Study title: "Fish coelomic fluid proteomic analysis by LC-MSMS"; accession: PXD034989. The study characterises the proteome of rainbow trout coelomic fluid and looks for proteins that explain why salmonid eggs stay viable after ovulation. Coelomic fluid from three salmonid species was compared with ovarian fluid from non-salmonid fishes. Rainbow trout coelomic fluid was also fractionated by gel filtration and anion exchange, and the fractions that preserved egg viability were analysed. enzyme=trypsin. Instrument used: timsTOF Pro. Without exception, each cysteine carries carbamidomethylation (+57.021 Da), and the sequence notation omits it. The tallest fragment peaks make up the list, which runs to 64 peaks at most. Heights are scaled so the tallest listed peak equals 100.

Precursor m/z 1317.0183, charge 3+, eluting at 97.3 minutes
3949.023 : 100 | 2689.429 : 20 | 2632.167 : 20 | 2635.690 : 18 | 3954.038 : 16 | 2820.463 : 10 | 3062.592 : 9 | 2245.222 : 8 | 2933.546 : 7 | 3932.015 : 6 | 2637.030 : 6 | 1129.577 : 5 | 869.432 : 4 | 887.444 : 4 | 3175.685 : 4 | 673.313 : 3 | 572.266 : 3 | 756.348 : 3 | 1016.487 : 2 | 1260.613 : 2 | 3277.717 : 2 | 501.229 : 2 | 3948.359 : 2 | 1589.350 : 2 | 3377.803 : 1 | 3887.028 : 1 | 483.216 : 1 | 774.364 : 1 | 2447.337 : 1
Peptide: GTEAAAATTIEIMPM[Oxidation]SLPGTVM[Oxidation]LNRPFLVLIVEDSTK (90%)
PTMs: oxidation on M15 and oxidation on M22
Explained intensity: 72%
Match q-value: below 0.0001
Observed mass: 3948.033 Da
Annotation: 2245.222 is y(20) | 2689.429 is y(24) | 2820.463 is y(25) +M | 2933.546 is y(26) +I | 3062.592 is y(27) +E | 3175.685 is y(28) +I | 501.229 is b(6) | 572.266 is b(7) +A | 673.313 is b(8) +T | 774.364 is b(9) +T | 887.444 is b(10) +I | 1016.487 is b(11) +E | 1129.577 is b(12) +I | 1260.613 is b(13) +M | 483.216 is b(6)-18 | 756.348 is b(9)-18 | 869.432 is b(10)-18 | 3949.023 is p